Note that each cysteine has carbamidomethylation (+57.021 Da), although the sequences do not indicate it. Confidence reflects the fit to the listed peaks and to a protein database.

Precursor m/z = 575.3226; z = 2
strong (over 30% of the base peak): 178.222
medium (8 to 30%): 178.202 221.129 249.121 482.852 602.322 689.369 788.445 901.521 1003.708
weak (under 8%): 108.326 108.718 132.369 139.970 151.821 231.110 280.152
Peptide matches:
1. TFLVSGK(gg)QR, probability 90%
Chemical formula: C50H84N16O15; Calculated mass: 1148.6302 Da; Mass error: +0.4 ppm; Matched intensity: 30%; Cleavages seen: 3 of 8; Source protein: FYVE, RhoGEF and PH domain-containing protein 1 (FGD1, P98174); Position in protein: 657-665; Order not fixed by the main ion series: T1-F2, S5-R9
Fragment annotation:
| m/z | ion |
|---|---|
| 689.369 | y5 |
| 788.445 | y6 +V |
| 901.521 | y7 +L |
| 249.121 | b2 +TF |
| 231.110 | b2-H2O |
| 221.129 | a2 |

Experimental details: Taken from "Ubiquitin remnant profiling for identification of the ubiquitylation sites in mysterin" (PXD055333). The sample originates from Homo sapiens. Recorded for this sample: strain: HEK293T; material: cells; genotype: mysterin RING finger mutant (H4014N) overexpression; extract: K-ε-GG ubiquitin remnant peptide enrichment. Protease used: trypsin. MS/MS on Orbitrap Fusion Lumos, fragmentation by HCD.